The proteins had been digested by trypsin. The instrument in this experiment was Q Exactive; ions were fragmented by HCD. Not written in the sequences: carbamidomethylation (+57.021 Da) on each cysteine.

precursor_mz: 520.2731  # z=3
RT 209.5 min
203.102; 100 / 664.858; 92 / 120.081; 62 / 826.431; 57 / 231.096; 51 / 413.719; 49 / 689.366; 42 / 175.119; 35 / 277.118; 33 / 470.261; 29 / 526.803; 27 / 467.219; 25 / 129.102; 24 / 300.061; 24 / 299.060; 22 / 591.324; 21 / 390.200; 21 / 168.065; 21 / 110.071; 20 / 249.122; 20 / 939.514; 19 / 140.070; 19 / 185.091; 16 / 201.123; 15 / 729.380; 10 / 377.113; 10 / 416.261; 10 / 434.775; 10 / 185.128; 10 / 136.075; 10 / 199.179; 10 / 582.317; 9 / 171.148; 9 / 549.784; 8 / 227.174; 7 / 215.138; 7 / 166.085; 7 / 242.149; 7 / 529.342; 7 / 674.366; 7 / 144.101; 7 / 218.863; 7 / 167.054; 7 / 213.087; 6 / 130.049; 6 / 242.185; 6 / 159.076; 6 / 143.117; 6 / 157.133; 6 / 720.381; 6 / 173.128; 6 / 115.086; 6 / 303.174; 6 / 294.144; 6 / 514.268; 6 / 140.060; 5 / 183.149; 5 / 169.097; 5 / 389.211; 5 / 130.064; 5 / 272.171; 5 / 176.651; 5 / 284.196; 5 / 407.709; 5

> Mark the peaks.
y_1 = 175.119; y_2 = 303.174; y_3 = 416.261; y_4 = 529.342; y_5 = 689.366; y_6 = 826.431; y_6^2+ = 413.719; y_7 = 939.514; y_7^2+ = 470.261; y_8^2+ = 526.803; y_9^2+ = 591.324; y_10^2+ = 664.858; y_11^2+ = 729.380; b_2 = 231.096; y_9-18^2+ = 582.317; b_2-18 = 213.087; a_2 = 203.102; parent-18^3+ = 514.268; int(LL-28) = 199.179; int(LL) = 227.174; int(LQ) = 242.149; int(EF-28) = 249.122; int(EF) = 277.118; int(FEL) = 390.200; immonium H = 110.071; immonium F = 120.081

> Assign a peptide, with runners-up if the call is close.
TEFELLHCLLQR, probability 0.99

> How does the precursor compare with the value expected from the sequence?
The theoretical value, m/z 520.2731, yields a relative error of +0.1 ppm.

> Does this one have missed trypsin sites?
Missed sites: 0.

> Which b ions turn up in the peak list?
b2.